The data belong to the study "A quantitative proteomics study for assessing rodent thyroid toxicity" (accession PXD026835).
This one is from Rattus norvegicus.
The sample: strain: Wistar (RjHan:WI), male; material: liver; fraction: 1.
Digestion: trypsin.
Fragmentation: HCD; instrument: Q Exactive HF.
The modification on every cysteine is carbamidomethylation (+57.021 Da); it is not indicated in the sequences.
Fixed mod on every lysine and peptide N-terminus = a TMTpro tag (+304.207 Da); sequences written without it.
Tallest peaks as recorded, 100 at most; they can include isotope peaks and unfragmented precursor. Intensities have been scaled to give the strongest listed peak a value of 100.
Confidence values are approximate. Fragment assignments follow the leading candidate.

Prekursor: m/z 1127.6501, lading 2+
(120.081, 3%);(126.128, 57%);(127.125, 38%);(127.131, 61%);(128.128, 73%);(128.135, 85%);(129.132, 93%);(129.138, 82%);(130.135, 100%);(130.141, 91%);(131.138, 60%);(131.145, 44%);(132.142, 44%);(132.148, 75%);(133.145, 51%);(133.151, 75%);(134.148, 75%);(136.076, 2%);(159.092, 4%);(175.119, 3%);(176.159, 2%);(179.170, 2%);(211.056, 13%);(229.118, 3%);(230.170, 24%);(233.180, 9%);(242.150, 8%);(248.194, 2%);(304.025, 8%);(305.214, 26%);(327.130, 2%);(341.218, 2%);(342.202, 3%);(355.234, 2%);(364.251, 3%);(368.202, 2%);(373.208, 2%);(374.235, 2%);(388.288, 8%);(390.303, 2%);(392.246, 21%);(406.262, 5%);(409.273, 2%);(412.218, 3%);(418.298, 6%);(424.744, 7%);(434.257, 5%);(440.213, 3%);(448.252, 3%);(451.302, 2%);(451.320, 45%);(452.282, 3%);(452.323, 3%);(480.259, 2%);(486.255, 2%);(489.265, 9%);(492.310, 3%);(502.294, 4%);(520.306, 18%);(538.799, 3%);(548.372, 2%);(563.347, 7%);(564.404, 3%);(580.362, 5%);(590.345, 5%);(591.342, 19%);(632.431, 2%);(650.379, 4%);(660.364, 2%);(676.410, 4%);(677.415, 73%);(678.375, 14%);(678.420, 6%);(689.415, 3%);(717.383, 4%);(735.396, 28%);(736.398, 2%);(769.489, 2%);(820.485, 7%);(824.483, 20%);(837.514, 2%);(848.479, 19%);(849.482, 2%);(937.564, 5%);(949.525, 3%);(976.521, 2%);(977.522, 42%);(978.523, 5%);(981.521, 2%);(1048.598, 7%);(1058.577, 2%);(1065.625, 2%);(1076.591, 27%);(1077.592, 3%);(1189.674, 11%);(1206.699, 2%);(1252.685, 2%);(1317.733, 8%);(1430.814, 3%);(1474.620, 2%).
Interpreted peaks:
y1 451.320
y2 580.362
y3 677.415
y4 824.483
y5 937.564
y6 1065.625
b1 392.246
b2 520.306
b3 591.342
b4 678.375
b5 735.396
b6 848.479
b7 977.522
b8 1076.591
b9 1189.674
b10 1317.733
b11 1430.814
y6-NH3 1048.598
b2-H2O 502.294
b4-H2O 660.364
b5-H2O 717.383
b8-H2O 1058.577
a1 364.251
a2 492.310
a3 563.347
a4 650.379
a6 820.485
a7 949.525
int(EV) 229.118
int(IQ) 242.150
int(VIQ) 341.218
int(IEV) 342.202
int(IQL) 355.234
immonium F 120.081
intact tag 305.214
reporter ion 126.128
reporter ion 127.125
reporter ion 127.131
reporter ion 128.128
reporter ion 128.135
reporter ion 129.132
reporter ion 129.138
reporter ion 130.135
reporter ion 130.141
reporter ion 131.138
reporter ion 131.145
reporter ion 132.142
reporter ion 132.148
reporter ion 133.145
reporter ion 133.151
reporter ion 134.148
y1 13C 452.323
y3 13C 678.420
b5 13C 736.398
b6 13C 849.482
b7 13C 978.523
b8 13C 1077.592
Proposed peptides: {"SQASGIEVIQLFPEK": "very high, 99%"}
Modifications: only the fixed ones; Error: -0.4 ppm; Bond coverage: 14 of 14; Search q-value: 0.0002; Source protein: Apoptosis-inducing factor 1, mitochondrial (Aifm1, Q9JM53); Precursor neutral mass: 2253.286 Da